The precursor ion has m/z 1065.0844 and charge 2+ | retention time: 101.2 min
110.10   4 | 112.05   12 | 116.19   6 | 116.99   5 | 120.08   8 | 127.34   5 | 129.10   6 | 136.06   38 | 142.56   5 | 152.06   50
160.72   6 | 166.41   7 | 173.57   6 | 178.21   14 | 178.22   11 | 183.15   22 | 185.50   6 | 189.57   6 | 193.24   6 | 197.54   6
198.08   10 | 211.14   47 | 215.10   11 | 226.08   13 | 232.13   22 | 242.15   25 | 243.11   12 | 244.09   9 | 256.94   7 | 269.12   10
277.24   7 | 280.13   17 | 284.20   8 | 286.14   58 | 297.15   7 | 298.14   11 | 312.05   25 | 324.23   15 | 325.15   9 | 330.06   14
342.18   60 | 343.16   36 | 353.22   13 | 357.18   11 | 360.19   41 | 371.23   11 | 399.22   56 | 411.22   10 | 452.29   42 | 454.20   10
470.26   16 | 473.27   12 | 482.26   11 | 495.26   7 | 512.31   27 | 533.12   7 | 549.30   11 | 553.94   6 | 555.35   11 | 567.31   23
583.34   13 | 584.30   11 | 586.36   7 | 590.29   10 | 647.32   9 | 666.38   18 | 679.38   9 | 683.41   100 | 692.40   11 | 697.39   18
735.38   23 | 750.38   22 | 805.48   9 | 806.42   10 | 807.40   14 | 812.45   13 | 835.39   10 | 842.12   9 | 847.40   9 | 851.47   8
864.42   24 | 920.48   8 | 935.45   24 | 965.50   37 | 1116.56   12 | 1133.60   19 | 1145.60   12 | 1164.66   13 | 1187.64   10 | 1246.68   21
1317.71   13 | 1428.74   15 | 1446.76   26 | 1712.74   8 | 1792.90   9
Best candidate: DGILIAGGPGNPALAEPLIQNV (prob. 0.99)
PTMs: none | Precursor error: +0.7 ppm | Share of listed intensity explained: 54% | Cleavages seen: 15 of 21 | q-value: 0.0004 | From protein: Carbamoyl-phosphate synthase [ammonia], mitochondrial (CPS1, P31327) | Order taken from the database: D1-I3, P9-G10, P12-A13, N21-V22
Fragment annotation: y6 (683.41); y3-H2O (342.18); b3 (286.14); b4 (399.22); int(PLIQ) (452.29); y3 (360.19); b11 (965.50); y3-NH3 (343.16); b5 (512.31); b16 (1446.76); int(IAG) (242.15); y2 (232.13); b14 (1246.68); b13 (1133.60); y6-NH3 (666.38); b8 (697.39); int(AEP-H2O) (280.13); int(PLI) (324.23); b16-H2O (1428.74); b6 (583.34); y11 (1164.66); int(PALA) (353.22); b15 (1317.71); y7 (812.45); b13-NH3 (1116.56); y4 (473.27); int(AEP) (298.14); a6 (555.35); a4 (371.23); int(PALAE) (482.26); y2-NH3 (215.10); int(PGN) (269.12); int(LAEP) (411.22); b8-H2O (679.38); int(GIL) (284.20); b10 (851.47); y5 (586.36)

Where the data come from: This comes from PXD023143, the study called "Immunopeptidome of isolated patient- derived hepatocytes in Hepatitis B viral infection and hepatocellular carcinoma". The sample material stems from Homo sapiens. Experimental condition: extract: HLA-I bound peptides (immunoprecipitation). Sample preparation did not include digestion with a protease. Fragment spectra were generated by HCD and measured on Orbitrap Fusion Lumos.